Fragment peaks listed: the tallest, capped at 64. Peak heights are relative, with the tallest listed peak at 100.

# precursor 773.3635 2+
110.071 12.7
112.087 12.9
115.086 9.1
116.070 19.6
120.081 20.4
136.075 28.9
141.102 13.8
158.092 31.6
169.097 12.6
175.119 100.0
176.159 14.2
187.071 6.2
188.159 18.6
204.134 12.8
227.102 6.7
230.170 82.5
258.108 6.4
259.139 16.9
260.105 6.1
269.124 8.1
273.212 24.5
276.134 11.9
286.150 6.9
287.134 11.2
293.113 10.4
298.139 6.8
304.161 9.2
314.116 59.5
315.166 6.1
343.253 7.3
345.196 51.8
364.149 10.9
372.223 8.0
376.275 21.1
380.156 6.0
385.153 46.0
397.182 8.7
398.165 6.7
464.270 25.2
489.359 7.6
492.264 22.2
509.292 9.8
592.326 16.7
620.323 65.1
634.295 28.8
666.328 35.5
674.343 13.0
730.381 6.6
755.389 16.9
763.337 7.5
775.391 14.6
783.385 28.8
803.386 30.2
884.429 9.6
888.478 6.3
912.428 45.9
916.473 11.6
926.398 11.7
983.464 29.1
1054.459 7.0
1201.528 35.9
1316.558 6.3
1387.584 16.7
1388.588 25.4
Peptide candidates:
  [+229.1629]-DFQYEAMQER (99%)
Mods: a TMT 6/10/11-plex tag on the N-terminus | Calculated mass: 1544.7132 Da | Order not fixed by the main ion series: M7-Q8
Peak identities: imm. R-NH3 = 112.09, imm. F = 120.08, imm. Y = 136.08, y1-NH3 = 158.09, y1 = 175.12, whole tag = 230.17, internal QE = 258.11, internal MQ = 260.11, internal FQ = 276.13, y2-H2O = 286.15, y2-NH3 = 287.13, internal YE = 293.11, y2 = 304.16, b1 = 345.20, internal YEA = 364.15, a2 = 464.27, b2 = 492.26, a3 = 592.33, b3 = 620.32, y5 = 634.30, a4 = 755.39, y6 = 763.34, b4 = 783.39, a5 = 884.43, b5 = 912.43, y7 = 926.40, b6 = 983.46, y8 = 1054.46, y9 = 1201.53

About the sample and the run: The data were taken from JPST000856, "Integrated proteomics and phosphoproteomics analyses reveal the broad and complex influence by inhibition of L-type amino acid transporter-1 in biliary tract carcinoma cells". Taxonomy: Homo sapiens. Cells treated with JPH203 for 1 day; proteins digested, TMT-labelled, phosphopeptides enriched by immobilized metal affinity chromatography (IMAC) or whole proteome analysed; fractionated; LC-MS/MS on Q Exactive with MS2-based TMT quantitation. Sample conditions: strain: KKU-100; material: biliary tract cancer cells; extract: whole proteome. The sample was digested using trypsin. MS instrument: Q Exactive.